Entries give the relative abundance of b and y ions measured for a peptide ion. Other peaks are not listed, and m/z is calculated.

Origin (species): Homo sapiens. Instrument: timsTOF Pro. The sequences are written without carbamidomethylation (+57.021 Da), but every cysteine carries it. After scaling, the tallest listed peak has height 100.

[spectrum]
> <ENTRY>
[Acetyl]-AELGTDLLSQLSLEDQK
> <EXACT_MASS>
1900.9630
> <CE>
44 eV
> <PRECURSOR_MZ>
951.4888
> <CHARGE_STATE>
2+
mz | Relative (%) | annotation
243.10 | 77 | b2
356.18 | 51 | b3
390.20 | 62 | y3
413.20 | 97 | b4
514.25 | 60 | b5
519.24 | 100 | y4
629.28 | 32 | b6
632.33 | 70 | y5
719.36 | 69 | y6
742.36 | 13 | b7
832.44 | 75 | y7
855.45 | 71 | b8
960.50 | 16 | y8
1047.53 | 53 | y9
1160.62 | 29 | y10
1183.62 | 32 | b11
1273.70 | 14 | y11
1388.73 | 16 | y12

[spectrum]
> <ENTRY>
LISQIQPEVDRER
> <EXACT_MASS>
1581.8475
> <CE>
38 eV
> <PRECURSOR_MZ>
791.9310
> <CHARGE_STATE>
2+
mz | Relative (%) | annotation
227.18 | 67 | b2
442.27 | 14 | b4
460.26 | 100 | y3
555.35 | 31 | b5
575.29 | 46 | y4
674.36 | 26 | y5
683.41 | 49 | b6
900.45 | 12 | y7
1028.51 | 60 | y8
1123.60 | 49 | b10

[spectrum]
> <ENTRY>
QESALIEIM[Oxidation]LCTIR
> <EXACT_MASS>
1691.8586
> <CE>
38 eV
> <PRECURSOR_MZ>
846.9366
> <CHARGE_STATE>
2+
mz | Relative (%) | annotation
258.11 | 51 | b2
345.14 | 100 | b3
416.18 | 25 | b4
529.26 | 82 | b5
549.28 | 71 | y4
662.37 | 50 | y5
771.39 | 52 | b7
809.40 | 31 | y6
922.48 | 33 | y7
1031.51 | 48 | b9
1051.53 | 58 | y8
1164.61 | 51 | y9